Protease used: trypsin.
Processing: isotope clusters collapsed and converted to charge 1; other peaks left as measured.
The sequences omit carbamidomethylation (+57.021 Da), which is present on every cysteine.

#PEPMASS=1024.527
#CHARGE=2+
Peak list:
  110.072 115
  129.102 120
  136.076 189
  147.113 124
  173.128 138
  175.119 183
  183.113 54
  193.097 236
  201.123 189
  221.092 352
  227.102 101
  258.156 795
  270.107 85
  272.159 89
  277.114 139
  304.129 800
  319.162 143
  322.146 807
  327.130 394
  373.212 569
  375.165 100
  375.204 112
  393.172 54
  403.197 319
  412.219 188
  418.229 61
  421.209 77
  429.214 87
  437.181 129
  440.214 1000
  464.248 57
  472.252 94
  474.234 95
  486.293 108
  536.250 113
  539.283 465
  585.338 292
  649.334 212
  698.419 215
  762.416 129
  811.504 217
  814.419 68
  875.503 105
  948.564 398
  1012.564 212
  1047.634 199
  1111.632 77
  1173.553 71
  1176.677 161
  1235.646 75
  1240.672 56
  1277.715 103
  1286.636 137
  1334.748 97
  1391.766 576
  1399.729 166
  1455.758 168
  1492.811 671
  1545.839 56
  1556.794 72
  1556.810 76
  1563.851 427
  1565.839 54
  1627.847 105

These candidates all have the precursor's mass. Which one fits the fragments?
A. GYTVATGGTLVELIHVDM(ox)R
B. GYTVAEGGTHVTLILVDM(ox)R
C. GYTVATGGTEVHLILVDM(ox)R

Choice C, GYTVATGGTEVHLILVDM(ox)R. A count of matched b and y ions gives 11 for A, 15 for B and 17 for C.

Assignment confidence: confident
Annotation:
175.119: y1
437.181: y3
536.250: y4
649.334: y5
762.416: y6
875.503: y7
1012.564: y8
1111.632: y9
1240.672: y10
1455.758: y13
1556.810: y14
1627.847: y15
221.092: b2
421.209: b4
1173.553: b12
1286.636: b13
1399.729: b14
258.156: y2-CH4SO
472.252: y4-CH4SO
585.338: y5-CH4SO
698.419: y6-CH4SO
811.504: y7-CH4SO
948.564: y8-CH4SO
1047.634: y9-CH4SO
1176.677: y10-CH4SO
1277.715: y11-CH4SO
1334.748: y12-CH4SO
1391.766: y13-CH4SO
1492.811: y14-CH4SO
1563.851: y15-CH4SO
304.129: b3-H2O
403.197: b4-H2O
474.234: b5-H2O
193.097: a2
272.159: TVA internal
110.072: imm. H
136.076: imm. Y